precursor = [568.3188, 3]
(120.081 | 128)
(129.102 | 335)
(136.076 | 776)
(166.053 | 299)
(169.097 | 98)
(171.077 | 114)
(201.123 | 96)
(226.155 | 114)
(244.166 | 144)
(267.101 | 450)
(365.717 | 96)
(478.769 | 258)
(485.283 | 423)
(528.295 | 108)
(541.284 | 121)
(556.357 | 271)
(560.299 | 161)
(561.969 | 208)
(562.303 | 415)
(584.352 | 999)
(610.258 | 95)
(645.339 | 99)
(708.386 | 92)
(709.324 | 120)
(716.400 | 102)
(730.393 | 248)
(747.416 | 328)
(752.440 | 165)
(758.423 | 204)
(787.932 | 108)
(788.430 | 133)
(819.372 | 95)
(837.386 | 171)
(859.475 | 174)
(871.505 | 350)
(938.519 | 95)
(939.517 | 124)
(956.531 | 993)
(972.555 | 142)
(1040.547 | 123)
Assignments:
m/z 244.166: y2 +PK
m/z 859.475: y7
m/z 956.531: y8 +P
m/z 478.769: y8^2+
m/z 560.299: y9^2+ +Y
m/z 485.283: b4
m/z 584.352: b5 +V
m/z 747.416: b6 +Y
m/z 730.393: b12^2+
m/z 129.102: y1-H2O
m/z 226.155: y2-H2O
m/z 938.519: y8-H2O
m/z 556.357: a5
m/z 120.081: Imm-F
m/z 136.076: Imm-Y
What it could be:
1. RTINVYPNFRPTPK (confidence 90%)
Calculated mass: 1701.9315 Da; Intensity explained: 57%; Species: Homo sapiens; Order taken from the database: R1-N4, N8-T12, P13-K14

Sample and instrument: Sample source (organism): Homo sapiens. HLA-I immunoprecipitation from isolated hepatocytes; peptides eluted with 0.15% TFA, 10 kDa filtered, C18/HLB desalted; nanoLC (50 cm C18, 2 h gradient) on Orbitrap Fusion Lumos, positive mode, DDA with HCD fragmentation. Sample preparation did not include digestion with a protease. Which instrument and fragmentation? Orbitrap Fusion Lumos and HCD.